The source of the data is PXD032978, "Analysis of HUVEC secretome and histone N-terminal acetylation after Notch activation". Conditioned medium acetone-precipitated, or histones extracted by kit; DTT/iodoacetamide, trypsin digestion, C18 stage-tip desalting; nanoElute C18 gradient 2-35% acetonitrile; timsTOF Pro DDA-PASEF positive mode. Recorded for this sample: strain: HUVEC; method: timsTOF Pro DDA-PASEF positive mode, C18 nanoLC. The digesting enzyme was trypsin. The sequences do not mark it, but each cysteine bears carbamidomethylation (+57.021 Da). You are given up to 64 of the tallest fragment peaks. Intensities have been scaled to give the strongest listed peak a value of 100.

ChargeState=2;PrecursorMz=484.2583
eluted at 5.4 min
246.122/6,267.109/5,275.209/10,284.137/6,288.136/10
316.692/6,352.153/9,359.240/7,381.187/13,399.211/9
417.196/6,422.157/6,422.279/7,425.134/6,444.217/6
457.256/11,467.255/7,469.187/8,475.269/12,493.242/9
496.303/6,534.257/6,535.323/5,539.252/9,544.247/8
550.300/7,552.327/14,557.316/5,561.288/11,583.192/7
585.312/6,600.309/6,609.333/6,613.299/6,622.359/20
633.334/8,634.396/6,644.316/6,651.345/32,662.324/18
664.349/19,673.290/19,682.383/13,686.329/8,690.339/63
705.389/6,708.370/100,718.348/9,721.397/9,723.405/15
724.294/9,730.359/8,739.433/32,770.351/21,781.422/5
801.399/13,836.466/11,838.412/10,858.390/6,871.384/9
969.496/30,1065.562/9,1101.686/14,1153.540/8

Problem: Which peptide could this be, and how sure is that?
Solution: {"MKGTFVER": "99%"}

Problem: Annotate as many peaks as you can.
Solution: 550.300 (y4), 633.334 (y5-H2O), 651.345 (y5), 664.349 (b6), 708.370 (y6), 836.466 (y7)

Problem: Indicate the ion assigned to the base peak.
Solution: The peak at m/z 708.370 belongs to y6, i.e. the last 6 residues (GTFVER), charge 1+.

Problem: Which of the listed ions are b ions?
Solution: b6.

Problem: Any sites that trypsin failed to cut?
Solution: Uncut after K2; total 1.

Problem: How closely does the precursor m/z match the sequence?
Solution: A theoretical m/z of 484.2551 puts the error at +6.6 ppm.